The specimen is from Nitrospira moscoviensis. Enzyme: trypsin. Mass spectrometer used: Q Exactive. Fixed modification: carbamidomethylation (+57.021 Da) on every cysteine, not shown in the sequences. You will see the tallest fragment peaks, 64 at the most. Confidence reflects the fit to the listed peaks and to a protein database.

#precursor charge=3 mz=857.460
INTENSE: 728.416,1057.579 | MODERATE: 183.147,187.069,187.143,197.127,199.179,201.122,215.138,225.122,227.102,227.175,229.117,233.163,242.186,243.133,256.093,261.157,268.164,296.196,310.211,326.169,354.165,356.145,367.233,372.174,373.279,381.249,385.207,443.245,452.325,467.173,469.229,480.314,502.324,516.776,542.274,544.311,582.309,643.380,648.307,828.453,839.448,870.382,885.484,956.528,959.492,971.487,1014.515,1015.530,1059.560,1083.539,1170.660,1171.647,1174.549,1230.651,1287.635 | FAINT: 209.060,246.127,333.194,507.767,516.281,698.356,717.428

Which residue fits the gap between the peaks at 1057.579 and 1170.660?
The gap amounts to 113.081; the matching residue is leucine or isoleucine (L/I) at residue mass 113.084.

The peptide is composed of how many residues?
It contains 23 residues.

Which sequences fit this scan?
{"VPAVLYGQGECLLLTVEPEELIK": "fairly confident, 95%"}

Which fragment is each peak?
373.279 (y3 +LIK) | 187.143 (y3^2+) | 502.324 (y4 +E) | 728.416 (y6 +PE) | 956.528 (y8 +VE) | 1057.579 (y9 +T) | 1170.660 (y10 +L) | 197.127 (b2 +VP) | 268.164 (b3 +A) | 367.233 (b4 +V) | 480.314 (b5 +L) | 643.380 (b6 +Y) | 828.453 (b8 +GQ) | 885.484 (b9 +G) | 1014.515 (b10 +E) | 1174.549 (b11 +C) | 1287.635 (b12 +L) | 242.186 (y2-H2O) | 839.448 (y7-H2O) | 452.325 (a5) | 187.069 (int. GE) | 199.179 (int. LL-CO) | 201.122 (int. TV) | 215.138 (int. LT) | 225.122 (int. EL-H2O) | 227.102 (int. EP) | 227.175 (int. LL) | 229.117 (int. VE) | 243.133 (int. EL) | 326.169 (int. VEP) | 354.165 (int. EEL-H2O) | 356.145 (int. EPE) | 372.174 (int. EEL) | 381.249 (int. PAVL) | 443.245 (int. LTVE) | 469.229 (int. PEEL) | 544.311 (int. PAVLY) | 582.309 (int. PEELI)

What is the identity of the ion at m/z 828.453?
m/z 828.453 is b8: the first 8 residues (VPAVLYGQ), charge 1+.

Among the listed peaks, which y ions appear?
y3, y4, y6, y8, y9 and y10.